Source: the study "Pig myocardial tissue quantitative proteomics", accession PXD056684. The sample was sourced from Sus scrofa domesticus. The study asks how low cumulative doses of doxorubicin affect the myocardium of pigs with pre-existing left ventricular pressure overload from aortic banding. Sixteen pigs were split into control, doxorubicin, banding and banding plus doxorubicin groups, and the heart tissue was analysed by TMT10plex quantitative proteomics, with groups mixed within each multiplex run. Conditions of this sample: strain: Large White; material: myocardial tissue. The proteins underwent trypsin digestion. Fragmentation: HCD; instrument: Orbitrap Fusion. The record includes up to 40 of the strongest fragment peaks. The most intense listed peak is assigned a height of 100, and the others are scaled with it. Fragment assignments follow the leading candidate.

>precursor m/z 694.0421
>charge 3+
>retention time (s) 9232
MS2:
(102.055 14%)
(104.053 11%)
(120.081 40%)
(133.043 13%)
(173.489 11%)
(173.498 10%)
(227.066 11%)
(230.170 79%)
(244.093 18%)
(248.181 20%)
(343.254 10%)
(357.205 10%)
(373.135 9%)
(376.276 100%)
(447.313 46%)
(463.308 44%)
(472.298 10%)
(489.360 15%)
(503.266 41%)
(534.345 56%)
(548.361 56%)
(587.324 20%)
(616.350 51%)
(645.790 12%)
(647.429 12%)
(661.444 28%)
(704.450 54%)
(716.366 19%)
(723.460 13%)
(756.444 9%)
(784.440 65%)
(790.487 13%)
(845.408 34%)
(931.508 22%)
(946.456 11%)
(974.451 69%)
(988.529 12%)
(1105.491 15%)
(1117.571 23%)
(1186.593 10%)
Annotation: y1 at 376.276, y2 at 463.308, y3 at 534.345, y4 at 647.429, y5 at 704.450, b3 at 503.266, b4 at 616.350, b6 at 784.440, b7 at 931.508, b8 at 988.529, b9 at 1117.571, a6 at 756.444, imm(E) at 102.055, imm(F) at 120.081, imm(C(cam)) at 133.043, tag ion at 230.170
Plausible peptides:
1) [+229.1629]-TGDLPAFGEC[+57.0215]VGIASK[+229.1629] | 99%
Mods: a TMT 6/10/11-plex tag on the N-terminus, carbamidomethylation on C10 and a TMT 6/10/11-plex tag on K16 | Molecular formula: C86[13C]8H152N20[15N]2O28S | Theoretical neutral mass: 2079.1076 Da | Precursor error: -1.5 ppm | Explained intensity: 57% | Bonds covered: 11 of 15 | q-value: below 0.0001 | Observed mass: 2079.104 Da
Apparently also in the isolation window: [+229.1629]-LEDEEEMNAELTAK[+229.1629]/3 at m/z 694.02, with y2 at 447.313, b2 at 472.298, y3 at 548.361, b3 at 587.324, y4 at 661.444, b4 at 716.366, y5 at 790.487, b5 at 845.408, b6 at 974.451, b7 at 1105.491